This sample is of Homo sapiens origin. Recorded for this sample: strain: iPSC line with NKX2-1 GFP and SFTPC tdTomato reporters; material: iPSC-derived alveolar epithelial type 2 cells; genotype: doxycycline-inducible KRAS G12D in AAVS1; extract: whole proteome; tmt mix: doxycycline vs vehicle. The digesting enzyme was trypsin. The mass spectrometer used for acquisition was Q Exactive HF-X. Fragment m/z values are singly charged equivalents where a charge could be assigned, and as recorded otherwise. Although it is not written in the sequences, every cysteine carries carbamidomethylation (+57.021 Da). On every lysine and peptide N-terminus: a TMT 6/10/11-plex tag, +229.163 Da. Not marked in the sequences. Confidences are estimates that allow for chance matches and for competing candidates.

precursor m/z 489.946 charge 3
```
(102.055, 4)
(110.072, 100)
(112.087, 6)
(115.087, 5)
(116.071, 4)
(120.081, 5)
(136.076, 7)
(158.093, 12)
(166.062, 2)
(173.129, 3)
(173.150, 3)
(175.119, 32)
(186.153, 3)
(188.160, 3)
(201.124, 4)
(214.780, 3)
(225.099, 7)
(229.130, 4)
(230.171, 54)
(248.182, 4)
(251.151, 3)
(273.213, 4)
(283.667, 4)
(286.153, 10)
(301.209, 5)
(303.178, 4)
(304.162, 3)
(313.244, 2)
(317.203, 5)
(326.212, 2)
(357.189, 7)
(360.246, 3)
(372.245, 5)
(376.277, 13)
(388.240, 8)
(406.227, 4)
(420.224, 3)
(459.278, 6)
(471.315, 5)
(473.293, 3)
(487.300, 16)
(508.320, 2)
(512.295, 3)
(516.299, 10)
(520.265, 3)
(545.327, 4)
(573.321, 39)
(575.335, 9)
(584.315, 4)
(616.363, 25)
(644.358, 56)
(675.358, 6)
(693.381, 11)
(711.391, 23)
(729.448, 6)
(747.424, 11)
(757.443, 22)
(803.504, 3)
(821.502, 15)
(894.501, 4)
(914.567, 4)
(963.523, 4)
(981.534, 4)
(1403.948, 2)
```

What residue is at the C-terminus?
Arginine, R.

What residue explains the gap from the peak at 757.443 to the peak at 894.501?
The two peaks differ by 137.058; this matches histidine (H), residue mass 137.059.

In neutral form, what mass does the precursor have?
The value is 1466.816 Da, the product of (m/z − 1.00728) and 3.

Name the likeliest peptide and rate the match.
SAAGGALHSLAGAR
Match probability: 0.99
Next best: none in contention

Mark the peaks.
mz,ion
110.072,imm(H)
112.087,imm(R-NH3)
158.093,y1-NH3
173.129,SL-CO internal
175.119,y1
201.124,SL internal
225.099,HS internal
229.130,y2-NH3
230.171,tag ion
251.151,LH internal
286.153,y3-NH3
303.178,y3
317.203,b1
357.189,y4-NH3
360.246,a2
388.240,b2
459.278,b3
487.300,y5
516.299,b4
545.327,a5
573.321,b5
616.363,a6
644.358,b6
693.381,y7-H2O
711.391,y7
729.448,a7
757.443,b7
894.501,b8
963.523,b9-H2O
981.534,b9

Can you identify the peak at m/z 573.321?
m/z 573.321 corresponds to b5, i.e. the first 5 residues (SAAGG), charge 1+.

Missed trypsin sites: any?
No missed sites.